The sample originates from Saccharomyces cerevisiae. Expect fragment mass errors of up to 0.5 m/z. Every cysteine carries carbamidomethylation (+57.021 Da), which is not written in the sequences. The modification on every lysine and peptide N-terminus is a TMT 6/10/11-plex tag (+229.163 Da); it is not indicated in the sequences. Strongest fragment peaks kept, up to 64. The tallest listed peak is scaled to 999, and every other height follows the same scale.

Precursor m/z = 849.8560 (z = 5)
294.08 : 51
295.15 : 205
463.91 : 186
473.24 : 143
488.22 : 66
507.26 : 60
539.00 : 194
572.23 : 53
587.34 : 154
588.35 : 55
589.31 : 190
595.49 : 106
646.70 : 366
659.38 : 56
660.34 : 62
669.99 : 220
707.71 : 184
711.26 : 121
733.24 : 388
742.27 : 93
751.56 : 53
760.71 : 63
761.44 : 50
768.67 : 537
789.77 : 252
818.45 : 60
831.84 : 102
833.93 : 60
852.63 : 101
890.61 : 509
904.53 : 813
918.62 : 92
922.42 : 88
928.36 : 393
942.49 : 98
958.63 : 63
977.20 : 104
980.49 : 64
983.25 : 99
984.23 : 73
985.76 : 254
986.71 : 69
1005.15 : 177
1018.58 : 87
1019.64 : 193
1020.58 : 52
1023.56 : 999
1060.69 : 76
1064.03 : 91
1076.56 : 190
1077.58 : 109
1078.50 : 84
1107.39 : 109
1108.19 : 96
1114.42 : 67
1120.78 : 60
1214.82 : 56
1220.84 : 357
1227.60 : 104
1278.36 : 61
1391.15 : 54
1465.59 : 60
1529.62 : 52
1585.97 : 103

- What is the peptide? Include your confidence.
  KPLESYDEDNKLCCDLLFQLPQFDGKR
Chance of being right: 0.99

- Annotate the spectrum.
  [(294.08, "b1(2+)"), (295.15, "y3(2+)"), (463.91, "b4(2+)"), (507.26, "b5(2+)"), (539.00, "y7(2+)"), (572.23, "y3-17"), (587.34, "b1"), (588.35, "b1 isotope"), (589.31, "y3"), (595.49, "y8(2+)"), (646.70, "b7(2+)"), (659.38, "y9(2+)"), (711.26, "b8(2+)"), (733.24, "y10(2+)"), (768.67, "b9(2+)"), (789.77, "y11(2+)"), (852.63, "b15(3+)"), (904.53, "y18(3+)"), (942.49, "y19(3+)"), (983.25, "y14(2+)"), (1019.64, "b19(3+)"), (1060.69, "b12(2+)"), (1064.03, "y15(2+)"), (1076.56, "y7"), (1077.58, "y7 isotope"), (1107.39, "y23(3+)"), (1220.84, "b14(2+)"), (1278.36, "b15(2+)"), (1391.15, "b17(2+)")]

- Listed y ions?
  y3, y7, y8, y9, y10, y11, y14, y15, y18, y19 and y23.

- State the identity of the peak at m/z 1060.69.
  At m/z 1060.69: b12(2+), corresponding to the first 12 residues (KPLESYDEDNKL), charge 2+.

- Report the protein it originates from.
  Putative carboxymethylenebutenolidase (YDL086W, Q07505), residues 97 to 123.

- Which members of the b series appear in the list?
  b1, b4, b5, b7, b8, b9, b12, b14, b15, b17 and b19.